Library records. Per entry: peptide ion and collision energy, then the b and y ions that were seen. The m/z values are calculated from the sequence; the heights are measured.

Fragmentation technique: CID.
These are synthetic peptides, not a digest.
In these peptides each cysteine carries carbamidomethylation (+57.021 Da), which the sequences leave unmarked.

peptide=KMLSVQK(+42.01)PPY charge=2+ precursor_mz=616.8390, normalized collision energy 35
260.143 4 b2
279.134 19 y2
280.167 3 b5++
373.227 5 b3
376.187 94 y3
387.213 2 y6++
429.249 6 b7++
430.729 1 y7++
460.259 4 b4
477.776 5 b8++
487.271 4 y8++
526.302 7 b9++
546.292 24 y4
552.792 6 y9++
559.327 18 b5
674.351 9 y5
687.386 17 b6
773.419 5 y6
857.491 100 b7
860.451 10 y7
954.544 12 b8
973.535 5 y8
1104.576 1 y9

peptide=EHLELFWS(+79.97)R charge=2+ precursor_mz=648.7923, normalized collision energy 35
255.121 3 b4++
267.109 30 b2
311.663 5 b5++
338.136 4 y4++
342.117 10 y2
380.193 22 b3
385.198 10 b6++
459.199 13 y6++
478.237 7 b7++
509.235 27 b4
528.197 23 y3
561.736 13 b8++
584.271 60 y8++
622.320 100 b5
675.265 48 y4
769.388 25 b6
788.349 55 y5
917.392 20 y6
955.467 11 b7
1030.476 30 y7
1122.466 3 b8
1167.535 6 y8

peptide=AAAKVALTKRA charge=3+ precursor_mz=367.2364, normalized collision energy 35
143.081 13 b2
214.119 2 b3
238.153 7 y4++
246.156 2 y2
294.695 7 y5++
313.205 2 b7++
330.214 3 y6++
342.214 2 b4
374.251 7 y3
379.748 12 y7++
427.777 1 b9++
441.282 2 b5
443.795 22 y8++
475.299 19 y4
479.314 100 y9++
505.827 2 b10++
512.319 10 b6
514.832 27 y10++
588.383 3 y5
625.403 4 b7
659.420 3 y6
758.488 5 y7

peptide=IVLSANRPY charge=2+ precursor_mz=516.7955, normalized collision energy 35
182.081 11 y1
213.160 29 b2
279.134 77 y2
310.661 2 y5++
326.244 13 b3
354.177 2 y6++
410.719 35 y7++
413.276 12 b4
426.259 17 b8++
435.235 10 y3
460.253 11 y8++
484.313 14 b5
549.278 32 y4
598.356 3 b6
620.315 18 y5
707.347 40 y6
754.457 18 b7
820.431 100 y7
851.510 7 b8
919.500 4 y8